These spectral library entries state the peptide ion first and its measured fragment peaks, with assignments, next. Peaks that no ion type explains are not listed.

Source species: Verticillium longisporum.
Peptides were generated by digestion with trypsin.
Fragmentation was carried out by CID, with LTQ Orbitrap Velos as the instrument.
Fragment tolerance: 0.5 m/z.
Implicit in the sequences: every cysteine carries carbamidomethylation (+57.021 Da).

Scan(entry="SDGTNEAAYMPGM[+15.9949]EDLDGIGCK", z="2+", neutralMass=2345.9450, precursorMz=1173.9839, mz_array=[364.2,586.3,604.3,657.2,728.3,729.4,762.4,877.4,891.4,909.3,910.3,1006.4,1022.4,1023.3,1040.4,1041.5,1073.2,1194.6,1210.5,1211.6,1289.5,1307.6,1308.7,1420.6,1438.6,1439.7,1470.5,1585.5,1601.7,1602.8,1672.7,1673.7,1743.7,1744.8,1872.9,1983.8,1984.9], intensity_array=[3.01,2.53,3.77,2.37,4.59,4.82,3.59,4.06,15.30,11.63,2.44,5.43,16.54,17.20,25.12,5.32,7.74,2.12,5.20,2.91,3.76,100.00,29.03,3.71,52.20,17.87,2.23,4.07,22.07,11.45,20.41,4.12,7.14,3.53,3.40,9.27,3.91], ion=["y3","b6-H2O","b6","b7-H2O","b8-H2O","b8-NH3","y7","y8","b9-H2O","b9","b9 isotope","y9","b10-H2O","b10-NH3","b10","b10 isotope","y20 2+","b12","y11","y11 isotope","y12-H2O","y12","y12 isotope","y13-H2O","y13","y13 isotope","b14","b15","y14","y14 isotope","y15","y15 isotope","y16","y16 isotope","y17","b19","b19 isotope"])
Posterior probability: 98%

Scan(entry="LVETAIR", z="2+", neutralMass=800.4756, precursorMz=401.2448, mz_array=[175.1,185.1,213.1,288.4,359.3,392.2,460.5,514.3,571.4,589.5,688.4], intensity_array=[1.39,12.27,22.46,2.47,2.55,14.55,9.89,1.34,2.76,100.00,2.13], ion=["y1","a2","b2","y2","y3","prec-H2O 2+","y4","b5","y5-H2O","y5","y6"])
Posterior probability: 99%